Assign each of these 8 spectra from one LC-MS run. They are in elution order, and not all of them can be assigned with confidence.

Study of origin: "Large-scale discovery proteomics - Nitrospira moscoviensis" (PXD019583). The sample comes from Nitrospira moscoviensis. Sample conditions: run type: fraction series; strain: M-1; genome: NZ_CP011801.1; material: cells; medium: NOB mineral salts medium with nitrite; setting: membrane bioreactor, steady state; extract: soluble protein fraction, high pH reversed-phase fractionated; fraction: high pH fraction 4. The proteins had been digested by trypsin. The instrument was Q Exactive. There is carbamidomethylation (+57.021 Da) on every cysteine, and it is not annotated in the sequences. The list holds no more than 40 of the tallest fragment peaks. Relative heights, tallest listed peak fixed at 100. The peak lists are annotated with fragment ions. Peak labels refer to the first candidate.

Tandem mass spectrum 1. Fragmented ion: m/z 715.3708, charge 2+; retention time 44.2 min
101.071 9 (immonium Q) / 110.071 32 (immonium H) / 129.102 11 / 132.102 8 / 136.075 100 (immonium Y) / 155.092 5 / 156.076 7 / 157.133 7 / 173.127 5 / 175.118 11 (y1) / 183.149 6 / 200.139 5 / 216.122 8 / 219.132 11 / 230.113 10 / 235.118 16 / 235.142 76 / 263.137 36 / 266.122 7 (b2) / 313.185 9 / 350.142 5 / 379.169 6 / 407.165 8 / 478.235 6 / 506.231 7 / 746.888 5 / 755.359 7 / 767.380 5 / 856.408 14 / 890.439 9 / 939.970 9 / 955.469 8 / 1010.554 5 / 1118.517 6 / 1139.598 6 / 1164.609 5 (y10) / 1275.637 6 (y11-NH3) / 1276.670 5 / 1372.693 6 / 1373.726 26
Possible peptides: {"HQVVLEAYSIDR": 0.60}
Neutral mass: 1428.727 Da

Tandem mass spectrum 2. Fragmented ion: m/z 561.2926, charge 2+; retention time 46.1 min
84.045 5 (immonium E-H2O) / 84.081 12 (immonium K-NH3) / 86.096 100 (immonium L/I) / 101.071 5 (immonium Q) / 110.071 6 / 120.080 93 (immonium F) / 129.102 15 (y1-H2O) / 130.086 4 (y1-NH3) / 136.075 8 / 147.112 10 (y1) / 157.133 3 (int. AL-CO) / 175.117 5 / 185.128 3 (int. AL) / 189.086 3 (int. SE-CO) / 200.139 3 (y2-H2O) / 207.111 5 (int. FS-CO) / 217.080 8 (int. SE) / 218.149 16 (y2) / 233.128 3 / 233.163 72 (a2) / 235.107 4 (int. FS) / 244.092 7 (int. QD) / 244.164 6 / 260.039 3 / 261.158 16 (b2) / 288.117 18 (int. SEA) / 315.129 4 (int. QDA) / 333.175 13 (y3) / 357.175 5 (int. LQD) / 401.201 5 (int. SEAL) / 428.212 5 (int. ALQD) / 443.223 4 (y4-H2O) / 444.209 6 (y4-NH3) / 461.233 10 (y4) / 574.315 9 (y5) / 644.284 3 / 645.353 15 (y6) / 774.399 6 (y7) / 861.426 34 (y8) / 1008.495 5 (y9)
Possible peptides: {"LFSEALQDAK": 0.99}
Matched intensity: 94%; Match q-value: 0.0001; Neutral mass: 1120.571 Da; Order not shown by the fragments: none

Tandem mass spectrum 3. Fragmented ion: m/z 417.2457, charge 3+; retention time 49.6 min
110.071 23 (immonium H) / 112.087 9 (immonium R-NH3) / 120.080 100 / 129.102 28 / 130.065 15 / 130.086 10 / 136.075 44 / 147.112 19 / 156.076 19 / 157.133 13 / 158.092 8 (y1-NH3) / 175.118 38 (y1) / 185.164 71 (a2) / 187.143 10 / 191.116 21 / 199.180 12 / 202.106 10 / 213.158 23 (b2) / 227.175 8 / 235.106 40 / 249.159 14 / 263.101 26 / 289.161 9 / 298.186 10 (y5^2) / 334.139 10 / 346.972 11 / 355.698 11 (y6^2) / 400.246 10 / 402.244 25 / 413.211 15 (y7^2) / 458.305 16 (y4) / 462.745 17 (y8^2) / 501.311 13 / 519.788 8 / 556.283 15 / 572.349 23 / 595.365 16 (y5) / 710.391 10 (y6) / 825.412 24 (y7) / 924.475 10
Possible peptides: {"VLLVDDHALVR": 0.99}
Matched intensity: 36%; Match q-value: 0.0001; Neutral mass: 1248.715 Da; Order not shown by the fragments: V1-L2, A8-V10

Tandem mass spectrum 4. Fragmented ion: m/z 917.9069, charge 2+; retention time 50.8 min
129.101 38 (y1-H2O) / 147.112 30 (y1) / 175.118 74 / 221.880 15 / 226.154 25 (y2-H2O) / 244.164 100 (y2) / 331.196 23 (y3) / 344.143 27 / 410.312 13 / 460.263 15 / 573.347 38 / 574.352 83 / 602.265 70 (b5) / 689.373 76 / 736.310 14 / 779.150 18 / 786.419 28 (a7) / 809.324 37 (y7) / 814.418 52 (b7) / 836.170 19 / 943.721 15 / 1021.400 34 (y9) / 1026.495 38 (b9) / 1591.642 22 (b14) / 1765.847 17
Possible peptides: {"RGSWDVLPDGTCCSPK": 0.90}
Matched intensity: 54%; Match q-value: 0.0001; Neutral mass: 1833.799 Da; Order not shown by the fragments: R1-D5, V6-L7, P8-D9, G10-C13

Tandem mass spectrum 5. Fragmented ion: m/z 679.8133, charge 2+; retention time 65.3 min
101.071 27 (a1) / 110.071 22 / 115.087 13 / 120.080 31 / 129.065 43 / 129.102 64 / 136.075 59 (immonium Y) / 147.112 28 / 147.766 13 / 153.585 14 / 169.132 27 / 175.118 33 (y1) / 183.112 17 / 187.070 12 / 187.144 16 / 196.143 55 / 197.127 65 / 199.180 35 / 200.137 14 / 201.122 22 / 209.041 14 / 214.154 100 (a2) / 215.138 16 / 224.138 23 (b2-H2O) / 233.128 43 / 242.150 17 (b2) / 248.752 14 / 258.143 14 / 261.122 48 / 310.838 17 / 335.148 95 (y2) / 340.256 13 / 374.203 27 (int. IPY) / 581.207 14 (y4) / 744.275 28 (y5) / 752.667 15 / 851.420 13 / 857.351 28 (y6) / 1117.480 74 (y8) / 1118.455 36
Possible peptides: {"QIPYLYMDCR": 0.99}
Matched intensity: 42%; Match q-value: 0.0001; Neutral mass: 1357.612 Da; Order not shown by the fragments: Q1-I2, P3-Y4, M7-D8

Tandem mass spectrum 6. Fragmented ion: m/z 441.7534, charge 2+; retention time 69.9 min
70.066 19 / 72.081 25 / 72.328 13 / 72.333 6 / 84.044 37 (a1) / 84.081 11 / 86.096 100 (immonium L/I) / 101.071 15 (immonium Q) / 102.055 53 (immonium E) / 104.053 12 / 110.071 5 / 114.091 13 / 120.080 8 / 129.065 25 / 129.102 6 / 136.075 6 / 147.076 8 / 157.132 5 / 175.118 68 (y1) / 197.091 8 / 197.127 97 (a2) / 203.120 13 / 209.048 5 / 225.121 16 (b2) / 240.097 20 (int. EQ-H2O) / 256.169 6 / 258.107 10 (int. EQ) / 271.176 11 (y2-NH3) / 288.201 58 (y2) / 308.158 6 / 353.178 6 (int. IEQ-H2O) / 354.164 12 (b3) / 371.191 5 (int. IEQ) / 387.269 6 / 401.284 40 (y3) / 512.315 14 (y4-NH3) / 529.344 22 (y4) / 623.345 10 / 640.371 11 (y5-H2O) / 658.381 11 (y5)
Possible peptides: {"(-17.03)-QIEQILR": 0.99}
Matched intensity: 74%; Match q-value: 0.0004; Neutral mass: 881.492 Da; Order not shown by the fragments: Q1-I2

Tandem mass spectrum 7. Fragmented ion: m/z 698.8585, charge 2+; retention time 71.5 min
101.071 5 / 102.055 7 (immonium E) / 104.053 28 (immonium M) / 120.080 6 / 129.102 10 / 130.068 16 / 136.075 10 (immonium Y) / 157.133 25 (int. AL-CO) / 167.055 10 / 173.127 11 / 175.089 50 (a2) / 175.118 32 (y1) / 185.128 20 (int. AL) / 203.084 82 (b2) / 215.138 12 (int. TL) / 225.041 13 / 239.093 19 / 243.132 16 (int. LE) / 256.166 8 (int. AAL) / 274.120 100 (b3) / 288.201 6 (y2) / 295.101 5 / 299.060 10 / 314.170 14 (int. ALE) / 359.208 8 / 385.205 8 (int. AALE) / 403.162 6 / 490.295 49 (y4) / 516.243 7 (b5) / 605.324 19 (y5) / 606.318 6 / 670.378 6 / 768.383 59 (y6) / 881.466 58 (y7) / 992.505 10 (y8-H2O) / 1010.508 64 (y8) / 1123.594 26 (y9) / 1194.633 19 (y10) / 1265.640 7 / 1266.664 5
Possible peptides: {"MAALEIYDTTLR": 0.99}
Matched intensity: 84%; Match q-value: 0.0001; Neutral mass: 1395.702 Da; Order not shown by the fragments: M1-A2

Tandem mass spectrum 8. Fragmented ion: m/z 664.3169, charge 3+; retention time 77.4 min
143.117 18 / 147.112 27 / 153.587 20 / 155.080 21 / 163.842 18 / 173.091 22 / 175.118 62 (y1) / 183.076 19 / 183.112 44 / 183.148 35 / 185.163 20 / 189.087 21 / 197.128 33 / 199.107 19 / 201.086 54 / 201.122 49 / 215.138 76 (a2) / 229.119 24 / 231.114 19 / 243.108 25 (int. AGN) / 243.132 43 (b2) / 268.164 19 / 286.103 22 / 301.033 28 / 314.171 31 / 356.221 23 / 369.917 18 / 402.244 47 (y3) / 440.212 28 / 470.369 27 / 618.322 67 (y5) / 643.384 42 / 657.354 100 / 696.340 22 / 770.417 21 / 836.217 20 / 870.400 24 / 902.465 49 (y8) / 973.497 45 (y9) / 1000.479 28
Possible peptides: {"ELTDSVNQMAGNLTDQVR": 0.90}
Matched intensity: 31%; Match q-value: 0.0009; Neutral mass: 1989.929 Da; Order not shown by the fragments: E1-L2, T3-M9, G11-L13, T14-D15, Q16-V17